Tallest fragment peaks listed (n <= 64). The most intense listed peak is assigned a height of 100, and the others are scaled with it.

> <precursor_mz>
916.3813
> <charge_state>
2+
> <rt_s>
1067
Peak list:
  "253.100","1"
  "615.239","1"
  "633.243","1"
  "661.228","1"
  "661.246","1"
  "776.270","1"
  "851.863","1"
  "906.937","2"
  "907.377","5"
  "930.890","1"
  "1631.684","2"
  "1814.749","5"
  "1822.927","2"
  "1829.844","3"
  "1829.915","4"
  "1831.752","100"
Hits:
#1 EAC(cam)YHDTFEEDFLR (0.90)
Formula: C80H110N20O28S
Calculated monoisotopic mass: 1830.7519 Da
Bonds covered: 4 of 13
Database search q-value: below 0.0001
Protein: Uncharacterized protein (Amuc_0460, B2UNI6)
Fragment ions:
| m/z | ion |
|---|---|
| 1631.684 | y12+ |
| 851.863 | y13++ +A |
| 661.246 | b5+ |
| 776.270 | b6+ +D |
| 633.243 | a5+ |
| 907.377 | parent-H2O++ |
| 1831.752 | parent+ |

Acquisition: The sample is from Akkermansia muciniphila ATCC BAA-835. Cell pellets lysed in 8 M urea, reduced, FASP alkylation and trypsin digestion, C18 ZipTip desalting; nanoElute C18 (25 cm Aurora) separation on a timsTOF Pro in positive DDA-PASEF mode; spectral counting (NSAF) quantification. Proteins were proteolysed with trypsin. Instrument for these spectra: timsTOF Pro.